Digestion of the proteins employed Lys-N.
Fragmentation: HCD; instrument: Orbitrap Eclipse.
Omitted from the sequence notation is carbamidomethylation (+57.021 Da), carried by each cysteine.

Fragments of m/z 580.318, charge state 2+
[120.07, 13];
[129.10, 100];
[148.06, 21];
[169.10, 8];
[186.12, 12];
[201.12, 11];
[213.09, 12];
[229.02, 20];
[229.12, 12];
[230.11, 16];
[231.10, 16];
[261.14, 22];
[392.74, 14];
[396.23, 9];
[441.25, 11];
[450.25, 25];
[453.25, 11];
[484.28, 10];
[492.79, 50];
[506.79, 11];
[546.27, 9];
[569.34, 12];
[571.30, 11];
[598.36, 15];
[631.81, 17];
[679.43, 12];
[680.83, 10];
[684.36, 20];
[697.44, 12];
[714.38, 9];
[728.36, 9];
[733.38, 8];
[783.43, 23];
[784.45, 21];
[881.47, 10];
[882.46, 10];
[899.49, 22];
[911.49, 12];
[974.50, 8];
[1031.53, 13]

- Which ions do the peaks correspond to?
  148.06 (y1), 169.10 (b2-NH3), 186.12 (b2), 261.14 (y2), 392.74 (b8²⁺), 396.23 (b4-NH3), 441.25 (b9-H2O²⁺), 450.25 (b9²⁺), 453.25 (b5-NH3), 506.79 (b10²⁺), 571.30 (precursor-H2O²⁺), 598.36 (b6), 679.43 (b7-H2O), 697.44 (b7), 881.47 (b9-H2O), 882.46 (b9-NH3), 899.49 (b9), 974.50 (y9), 1031.53 (y10)

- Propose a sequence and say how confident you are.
  KGLNGKVSDLE
Confidence: confident, 99%
Other contenders: none found

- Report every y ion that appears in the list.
  y1, y2, y9 and y10.